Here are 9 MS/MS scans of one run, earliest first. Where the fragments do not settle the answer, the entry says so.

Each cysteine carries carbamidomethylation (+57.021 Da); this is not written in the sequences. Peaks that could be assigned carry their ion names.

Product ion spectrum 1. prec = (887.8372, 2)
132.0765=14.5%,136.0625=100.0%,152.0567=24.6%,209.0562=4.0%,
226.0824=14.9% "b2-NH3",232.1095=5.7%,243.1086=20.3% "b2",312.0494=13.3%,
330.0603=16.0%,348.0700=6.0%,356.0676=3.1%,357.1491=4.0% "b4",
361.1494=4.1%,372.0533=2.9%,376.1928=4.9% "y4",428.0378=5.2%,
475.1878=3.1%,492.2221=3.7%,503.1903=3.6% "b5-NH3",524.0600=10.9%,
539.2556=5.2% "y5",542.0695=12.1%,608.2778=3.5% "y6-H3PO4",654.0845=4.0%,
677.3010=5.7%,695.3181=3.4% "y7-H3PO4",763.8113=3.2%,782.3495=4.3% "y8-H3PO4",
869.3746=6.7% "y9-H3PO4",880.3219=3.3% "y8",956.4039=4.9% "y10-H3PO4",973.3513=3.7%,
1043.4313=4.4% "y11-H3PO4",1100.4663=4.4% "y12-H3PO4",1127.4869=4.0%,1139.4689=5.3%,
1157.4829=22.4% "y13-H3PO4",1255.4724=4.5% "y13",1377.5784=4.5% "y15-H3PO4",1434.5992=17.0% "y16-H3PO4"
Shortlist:
- NQGGYGGSSSSSS[Phospho]YGSGR, probability 0.75
- NQGGYGGSSSSS[Phospho]SYGSGR, probability 0.15
- NQGGYGGSSSS[Phospho]SSYGSGR, probability 0.10
The fragments leave the site open.
Neutral mass: 1773.660 Da

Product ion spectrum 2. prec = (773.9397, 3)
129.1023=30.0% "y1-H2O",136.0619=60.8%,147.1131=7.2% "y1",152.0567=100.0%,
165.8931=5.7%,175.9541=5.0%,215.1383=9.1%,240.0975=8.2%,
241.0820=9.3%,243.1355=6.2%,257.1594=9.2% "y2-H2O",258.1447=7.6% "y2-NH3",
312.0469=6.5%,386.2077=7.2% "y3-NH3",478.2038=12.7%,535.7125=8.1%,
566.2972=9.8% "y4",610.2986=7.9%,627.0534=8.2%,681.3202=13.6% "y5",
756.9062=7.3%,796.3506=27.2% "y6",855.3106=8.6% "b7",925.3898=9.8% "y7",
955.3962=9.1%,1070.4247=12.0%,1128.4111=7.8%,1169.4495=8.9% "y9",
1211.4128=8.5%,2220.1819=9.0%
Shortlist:
- KSLDS[Phospho]DES[Phospho]EDEEDDYQQK, probability 0.40
- KS[Phospho]LDSDES[Phospho]EDEEDDYQQK, probability 0.40
- KS[Phospho]LDS[Phospho]DESEDEEDDYQQK, probability 0.10
The fragments leave the site open.
Neutral mass: 2318.797 Da

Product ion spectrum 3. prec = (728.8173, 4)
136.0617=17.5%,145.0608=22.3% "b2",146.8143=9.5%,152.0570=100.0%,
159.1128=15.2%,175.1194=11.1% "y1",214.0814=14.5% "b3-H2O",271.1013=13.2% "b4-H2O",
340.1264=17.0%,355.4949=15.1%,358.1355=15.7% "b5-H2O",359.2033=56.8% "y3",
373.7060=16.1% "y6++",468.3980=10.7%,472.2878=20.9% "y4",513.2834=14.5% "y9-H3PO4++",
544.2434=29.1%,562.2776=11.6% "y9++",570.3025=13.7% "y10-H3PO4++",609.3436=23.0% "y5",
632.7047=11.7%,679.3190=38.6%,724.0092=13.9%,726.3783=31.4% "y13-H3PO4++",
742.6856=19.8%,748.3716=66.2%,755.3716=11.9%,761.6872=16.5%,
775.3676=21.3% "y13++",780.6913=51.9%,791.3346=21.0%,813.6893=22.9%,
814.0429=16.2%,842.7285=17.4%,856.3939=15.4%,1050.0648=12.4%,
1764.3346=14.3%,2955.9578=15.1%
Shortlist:
- SGSGSVGNGSSRYS[Phospho]PSQNS[Phospho]PIHHIPSR, probability 0.45
- SGS[Phospho]GSVGNGSSRYSPSQNS[Phospho]PIHHIPSR, probability 0.20
- SGSGSVGNGSS[Phospho]RYSPSQNS[Phospho]PIHHIPSR, probability 0.05
- SGSGSVGNGS[Phospho]SRYSPSQNS[Phospho]PIHHIPSR, probability 0.05
- another sequence or form, probability 0.25
The fragments leave the site open.
Neutral mass: 2911.240 Da

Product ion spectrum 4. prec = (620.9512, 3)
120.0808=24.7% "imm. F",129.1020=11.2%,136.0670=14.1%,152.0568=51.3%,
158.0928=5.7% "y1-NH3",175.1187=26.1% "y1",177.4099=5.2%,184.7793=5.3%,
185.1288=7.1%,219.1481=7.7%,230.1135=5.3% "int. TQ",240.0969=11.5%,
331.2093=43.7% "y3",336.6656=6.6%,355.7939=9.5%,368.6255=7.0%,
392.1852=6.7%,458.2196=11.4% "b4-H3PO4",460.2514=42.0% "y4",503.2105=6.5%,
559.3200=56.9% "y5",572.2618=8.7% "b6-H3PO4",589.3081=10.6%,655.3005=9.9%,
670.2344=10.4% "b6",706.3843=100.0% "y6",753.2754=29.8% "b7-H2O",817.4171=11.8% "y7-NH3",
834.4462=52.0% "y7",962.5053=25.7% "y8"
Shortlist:
- RTS[Phospho]MGGTQQQFVEGVR, probability 0.65
- RT[Phospho]SMGGTQQQFVEGVR, probability 0.35
The fragments leave the site open.
Neutral mass: 1859.832 Da

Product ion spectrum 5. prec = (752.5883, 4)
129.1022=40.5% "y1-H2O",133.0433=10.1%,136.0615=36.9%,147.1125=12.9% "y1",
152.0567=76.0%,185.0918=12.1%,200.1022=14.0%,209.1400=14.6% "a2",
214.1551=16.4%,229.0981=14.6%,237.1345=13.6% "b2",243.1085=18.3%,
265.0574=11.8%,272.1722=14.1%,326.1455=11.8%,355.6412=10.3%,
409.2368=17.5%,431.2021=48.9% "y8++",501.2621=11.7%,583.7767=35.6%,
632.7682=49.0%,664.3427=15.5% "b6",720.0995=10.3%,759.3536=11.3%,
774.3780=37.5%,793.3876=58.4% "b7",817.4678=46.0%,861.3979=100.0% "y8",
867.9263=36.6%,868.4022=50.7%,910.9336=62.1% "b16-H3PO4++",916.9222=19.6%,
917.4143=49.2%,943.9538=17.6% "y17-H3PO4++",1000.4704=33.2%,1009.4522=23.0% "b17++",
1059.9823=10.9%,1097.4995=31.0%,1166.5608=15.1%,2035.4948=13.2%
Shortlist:
- HVIADQEVMETNRVES[Phospho]VEPSENEASK, probability 0.50
- HVIADQEVMET[Phospho]NRVESVEPSENEASK, probability 0.35
The fragments leave the site open.
Neutral mass: 3006.324 Da

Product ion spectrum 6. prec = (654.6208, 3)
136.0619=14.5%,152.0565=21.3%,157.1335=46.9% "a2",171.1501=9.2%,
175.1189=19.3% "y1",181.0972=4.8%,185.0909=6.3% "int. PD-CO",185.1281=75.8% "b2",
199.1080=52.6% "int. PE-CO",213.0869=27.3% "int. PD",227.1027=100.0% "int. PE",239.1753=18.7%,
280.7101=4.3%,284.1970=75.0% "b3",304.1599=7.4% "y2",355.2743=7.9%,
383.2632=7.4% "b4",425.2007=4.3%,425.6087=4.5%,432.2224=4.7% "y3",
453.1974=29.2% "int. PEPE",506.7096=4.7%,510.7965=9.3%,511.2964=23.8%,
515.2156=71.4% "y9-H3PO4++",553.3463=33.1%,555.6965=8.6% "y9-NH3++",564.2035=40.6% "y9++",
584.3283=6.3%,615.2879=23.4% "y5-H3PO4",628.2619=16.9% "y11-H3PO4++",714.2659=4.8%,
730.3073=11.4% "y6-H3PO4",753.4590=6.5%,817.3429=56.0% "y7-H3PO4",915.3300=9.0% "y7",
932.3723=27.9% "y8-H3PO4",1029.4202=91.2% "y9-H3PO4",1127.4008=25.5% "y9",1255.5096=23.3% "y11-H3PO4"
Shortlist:
- ALVVPEPEPDSDS[Phospho]NQER, probability 0.98
Calculated monoisotopic mass: 1960.8415 Da; Error: -0.5 ppm; Matched intensity: 83%; Neutral mass: 1960.841 Da

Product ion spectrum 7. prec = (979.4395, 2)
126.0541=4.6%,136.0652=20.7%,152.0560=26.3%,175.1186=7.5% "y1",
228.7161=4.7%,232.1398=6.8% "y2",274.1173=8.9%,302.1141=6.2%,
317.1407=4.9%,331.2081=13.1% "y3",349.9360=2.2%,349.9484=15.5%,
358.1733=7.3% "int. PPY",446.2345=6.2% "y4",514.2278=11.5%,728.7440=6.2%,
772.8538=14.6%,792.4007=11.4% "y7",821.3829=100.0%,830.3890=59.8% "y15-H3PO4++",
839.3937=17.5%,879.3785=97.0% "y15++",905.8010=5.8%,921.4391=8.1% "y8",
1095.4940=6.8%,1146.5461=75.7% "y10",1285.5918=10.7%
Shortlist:
- LSPPYSS[Phospho]PQEFAQDVGR, probability 0.75
- LSPPYS[Phospho]SPQEFAQDVGR, probability 0.15
The fragments leave the site open.
Neutral mass: 1956.864 Da

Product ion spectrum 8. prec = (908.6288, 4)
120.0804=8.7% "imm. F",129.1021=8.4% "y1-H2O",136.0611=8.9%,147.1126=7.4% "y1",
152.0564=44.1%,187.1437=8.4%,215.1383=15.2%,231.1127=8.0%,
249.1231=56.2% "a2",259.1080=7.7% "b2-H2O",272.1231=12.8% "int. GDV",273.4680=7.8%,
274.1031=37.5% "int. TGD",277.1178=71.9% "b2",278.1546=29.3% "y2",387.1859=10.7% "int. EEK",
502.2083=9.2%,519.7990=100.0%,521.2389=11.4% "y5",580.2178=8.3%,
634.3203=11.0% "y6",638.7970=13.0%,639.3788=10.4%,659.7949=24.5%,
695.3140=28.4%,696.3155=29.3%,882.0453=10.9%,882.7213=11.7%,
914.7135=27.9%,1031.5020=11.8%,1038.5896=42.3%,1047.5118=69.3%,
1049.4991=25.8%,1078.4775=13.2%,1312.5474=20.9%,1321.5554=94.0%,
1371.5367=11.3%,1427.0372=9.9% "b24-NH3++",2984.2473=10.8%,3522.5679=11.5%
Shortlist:
- EFITGDVEPTDAES[Phospho]EWHSENEEEEKLAGDMK, probability 0.15
- EFITGDVEPTDAESEWHS[Phospho]ENEEEEKLAGDMK, probability 0.15
- EFIT[Phospho]GDVEPTDAESEWHSENEEEEKLAGDMK, probability 0.15
- EFITGDVEPT[Phospho]DAESEWHSENEEEEKLAGDMK, probability 0.10
- another sequence or form, probability 0.45
The fragments leave the site open.
Neutral mass: 3630.486 Da

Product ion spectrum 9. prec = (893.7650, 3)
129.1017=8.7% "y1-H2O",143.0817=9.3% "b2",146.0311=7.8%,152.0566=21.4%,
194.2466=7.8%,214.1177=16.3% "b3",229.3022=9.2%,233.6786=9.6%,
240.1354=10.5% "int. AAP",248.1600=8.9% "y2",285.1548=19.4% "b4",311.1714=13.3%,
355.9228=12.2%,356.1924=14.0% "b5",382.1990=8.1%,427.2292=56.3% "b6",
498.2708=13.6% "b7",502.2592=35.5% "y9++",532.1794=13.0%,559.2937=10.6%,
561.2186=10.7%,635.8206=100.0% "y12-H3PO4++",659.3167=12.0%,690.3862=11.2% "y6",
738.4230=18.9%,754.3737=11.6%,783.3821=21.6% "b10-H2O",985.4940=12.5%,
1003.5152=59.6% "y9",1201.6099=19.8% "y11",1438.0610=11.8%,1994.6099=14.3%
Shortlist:
- AAAAAAAATMALAAPSS[Phospho]PTPESPTMLTK, probability 0.75
- AAAAAAAATMALAAPS[Phospho]SPTPESPTMLTK, probability 0.15
- another sequence or form, probability 0.10
The fragments leave the site open.
Neutral mass: 2678.273 Da

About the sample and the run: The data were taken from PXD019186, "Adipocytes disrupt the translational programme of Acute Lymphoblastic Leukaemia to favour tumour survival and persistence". This sample is of Homo sapiens origin. The study asks how bone marrow adipocytes change the signalling of acute lymphoblastic leukaemia cells. Nalm-6 cells were co-cultured with 3T3-L1 adipocytes or pre-adipocytes for 24 or 72 h, then profiled by label-free phosphoproteomics. There were two biological replicates per condition, each injected twice. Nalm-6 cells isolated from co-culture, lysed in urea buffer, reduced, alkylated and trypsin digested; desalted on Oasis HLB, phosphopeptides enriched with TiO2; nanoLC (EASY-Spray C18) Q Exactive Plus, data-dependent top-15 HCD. Sample conditions: strain: Nalm-6; material: leukaemia cells isolated from co-culture; health: acute lymphoblastic leukaemia; medium: RPMI 1640 with 10% FBS; extract: phosphopeptides (TiO2 enrichment). Proteins were proteolysed with trypsin.